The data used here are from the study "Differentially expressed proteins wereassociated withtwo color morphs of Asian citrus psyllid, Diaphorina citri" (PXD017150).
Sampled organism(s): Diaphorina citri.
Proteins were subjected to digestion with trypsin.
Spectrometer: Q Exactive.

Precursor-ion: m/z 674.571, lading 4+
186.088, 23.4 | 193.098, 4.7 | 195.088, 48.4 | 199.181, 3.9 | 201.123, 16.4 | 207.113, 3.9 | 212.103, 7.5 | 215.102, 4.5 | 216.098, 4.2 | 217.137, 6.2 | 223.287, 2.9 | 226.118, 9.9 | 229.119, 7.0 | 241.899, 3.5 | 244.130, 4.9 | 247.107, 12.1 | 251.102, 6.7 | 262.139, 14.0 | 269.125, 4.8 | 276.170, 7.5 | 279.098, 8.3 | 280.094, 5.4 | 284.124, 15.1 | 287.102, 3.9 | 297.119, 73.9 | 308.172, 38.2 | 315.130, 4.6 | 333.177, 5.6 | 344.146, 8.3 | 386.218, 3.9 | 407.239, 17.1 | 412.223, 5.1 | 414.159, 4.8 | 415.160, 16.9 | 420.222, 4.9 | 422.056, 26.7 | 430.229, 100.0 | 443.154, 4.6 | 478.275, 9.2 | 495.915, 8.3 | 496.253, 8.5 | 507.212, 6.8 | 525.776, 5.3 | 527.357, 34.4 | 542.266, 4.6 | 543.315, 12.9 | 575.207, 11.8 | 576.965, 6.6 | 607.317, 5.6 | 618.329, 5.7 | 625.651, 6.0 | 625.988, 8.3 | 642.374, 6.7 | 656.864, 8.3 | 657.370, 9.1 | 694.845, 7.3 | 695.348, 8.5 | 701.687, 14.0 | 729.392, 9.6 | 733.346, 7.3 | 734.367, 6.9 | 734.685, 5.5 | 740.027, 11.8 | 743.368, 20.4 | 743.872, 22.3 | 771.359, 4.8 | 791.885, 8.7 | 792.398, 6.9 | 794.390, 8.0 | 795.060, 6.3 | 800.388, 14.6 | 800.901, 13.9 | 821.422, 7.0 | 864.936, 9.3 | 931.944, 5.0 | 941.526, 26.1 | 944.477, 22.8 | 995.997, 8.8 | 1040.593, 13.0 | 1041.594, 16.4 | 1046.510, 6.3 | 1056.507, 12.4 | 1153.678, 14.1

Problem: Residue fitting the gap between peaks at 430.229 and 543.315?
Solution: Measured gap 113.086 versus residue mass 113.084: a match to leucine or isoleucine (L/I).

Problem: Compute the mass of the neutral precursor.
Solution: 2694.255 Da, calculated as (m/z − 1.00728) × 4.

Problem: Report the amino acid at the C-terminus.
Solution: Lysine [K].

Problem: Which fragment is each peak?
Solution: 262.139 -> y2 +DK, 333.177 -> y3 +A, 430.229 -> y4 +P, 543.315 -> y5 +L, 729.392 -> y6 +W, 944.477 -> y8 +SQ, 694.845 -> y12^2, 743.368 -> y13^2 +P, 495.915 -> y13^3, 800.388 -> y14^2 +N, 625.651 -> y16^3 +FK, 701.687 -> y18^3 +LD, 740.027 -> y19^3 +D, 794.390 -> y20^3 +Y, 315.130 -> b3 +EGQ, 244.130 -> y2-18, 412.223 -> y4-18, 420.222 -> y7-18^2, 734.367 -> y13-18^2, 791.885 -> y14-17^2, 297.119 -> b3-18, 575.207 -> b5-18, 284.124 -> internal PAD, 344.146 -> internal DLD, 414.159 -> internal PNSD, 496.253 -> y13^3 M+1, 625.988 -> y16^3 M+1, 695.348 -> y12^2 M+1, 743.872 -> y13^2 M+1

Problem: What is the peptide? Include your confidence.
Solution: EGQYDLDFKNPNSDKSQWLPADK
Assignment confidence: high, 99%

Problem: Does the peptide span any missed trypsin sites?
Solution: 2, located after K9 and K15.